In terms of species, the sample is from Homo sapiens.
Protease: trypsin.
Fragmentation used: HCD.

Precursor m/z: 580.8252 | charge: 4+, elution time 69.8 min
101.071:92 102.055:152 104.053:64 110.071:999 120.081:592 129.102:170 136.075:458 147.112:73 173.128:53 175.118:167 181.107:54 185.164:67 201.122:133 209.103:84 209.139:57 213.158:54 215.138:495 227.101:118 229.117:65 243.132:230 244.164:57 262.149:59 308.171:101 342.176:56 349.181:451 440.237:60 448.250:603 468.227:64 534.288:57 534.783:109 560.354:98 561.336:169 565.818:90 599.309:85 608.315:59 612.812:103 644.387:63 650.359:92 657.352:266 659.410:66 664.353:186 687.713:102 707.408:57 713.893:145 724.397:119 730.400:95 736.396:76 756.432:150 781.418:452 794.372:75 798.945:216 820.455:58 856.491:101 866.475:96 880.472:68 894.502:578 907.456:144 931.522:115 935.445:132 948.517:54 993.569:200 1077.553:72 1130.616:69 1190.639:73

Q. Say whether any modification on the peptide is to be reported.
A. No reportable modification.

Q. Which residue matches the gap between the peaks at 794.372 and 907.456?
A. The gap equals 113.084 and corresponds to leucine or isoleucine (L/I), which has a residue mass of 113.084.

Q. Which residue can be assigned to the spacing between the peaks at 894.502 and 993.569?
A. It works out to 99.067, which fits valine (V) (residue mass 99.068).

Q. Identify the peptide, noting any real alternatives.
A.
  LEQTHGQLLVAHVLGYIVSSR | very high, 99%

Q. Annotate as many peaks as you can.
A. 101.071 (immonium Q) | 102.055 (immonium E) | 110.071 (immonium H) | 136.075 (immonium Y) | 175.118 (y1) | 181.107 (internal AH-28) | 185.164 (internal LV-28) | 209.103 (internal AH) | 213.158 (internal LV) | 215.138 (a2) | 243.132 (b2) | 262.149 (y2) | 308.171 (internal VAH) | 349.181 (y3) | 448.250 (y4) | 561.336 (y5) | 565.818 (y10^2) | 664.353 (b12^2) | 707.408 (y13^2) | 713.893 (b13^2) | 724.397 (y6) | 736.396 (y20^3) | 781.418 (y7) | 794.372 (b7) | 798.945 (b15^2) | 856.491 (y16^2) | 880.472 (b16^2) | 894.502 (y8) | 907.456 (b8) | 993.569 (y9) | 1130.616 (y10) | 1190.639 (b11)

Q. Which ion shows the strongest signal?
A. Assignment for m/z 110.071: immonium H, i.e. the immonium ion of histidine.

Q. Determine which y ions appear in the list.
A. y1, y2, y3, y4, y5, y6, y7, y8, y9, y10, y13, y16 and y20.

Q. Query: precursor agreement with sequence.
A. Error +0.8 ppm vs. calculated m/z 580.8248.

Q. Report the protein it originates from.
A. NACHT domain- and WD repeat-containing protein 1 (NWD1, Q149M9), residues 570 to 590.